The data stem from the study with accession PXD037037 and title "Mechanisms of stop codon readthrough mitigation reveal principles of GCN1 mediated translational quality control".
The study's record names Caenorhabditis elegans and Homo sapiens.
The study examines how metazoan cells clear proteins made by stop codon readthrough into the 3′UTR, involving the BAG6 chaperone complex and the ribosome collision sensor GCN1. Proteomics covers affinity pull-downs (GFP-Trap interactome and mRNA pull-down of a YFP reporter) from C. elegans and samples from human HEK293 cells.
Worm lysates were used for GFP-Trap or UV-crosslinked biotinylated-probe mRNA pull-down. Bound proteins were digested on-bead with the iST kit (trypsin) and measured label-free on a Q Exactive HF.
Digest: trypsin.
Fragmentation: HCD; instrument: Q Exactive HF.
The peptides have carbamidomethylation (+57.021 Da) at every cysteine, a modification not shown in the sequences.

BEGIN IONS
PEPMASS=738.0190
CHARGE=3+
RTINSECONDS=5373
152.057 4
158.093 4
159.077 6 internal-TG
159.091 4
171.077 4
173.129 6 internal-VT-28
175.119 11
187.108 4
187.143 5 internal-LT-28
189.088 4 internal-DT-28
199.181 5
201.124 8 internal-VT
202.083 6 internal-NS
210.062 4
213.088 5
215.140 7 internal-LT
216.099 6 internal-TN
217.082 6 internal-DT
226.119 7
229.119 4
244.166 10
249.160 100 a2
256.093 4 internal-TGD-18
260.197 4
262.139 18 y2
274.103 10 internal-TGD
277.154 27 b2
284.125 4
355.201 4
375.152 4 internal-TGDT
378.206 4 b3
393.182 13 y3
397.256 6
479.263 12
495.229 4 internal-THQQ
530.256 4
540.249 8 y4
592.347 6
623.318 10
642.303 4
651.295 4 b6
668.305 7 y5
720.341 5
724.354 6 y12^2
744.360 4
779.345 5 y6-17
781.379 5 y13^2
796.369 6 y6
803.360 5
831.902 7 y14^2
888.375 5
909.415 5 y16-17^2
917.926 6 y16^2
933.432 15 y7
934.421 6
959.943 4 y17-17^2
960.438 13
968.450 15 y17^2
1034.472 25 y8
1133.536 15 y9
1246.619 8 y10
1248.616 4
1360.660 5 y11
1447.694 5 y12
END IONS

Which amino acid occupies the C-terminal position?
Lysine (K).

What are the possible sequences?
YLTGDTNSNLVTHQQFMDK
Match probability: 99%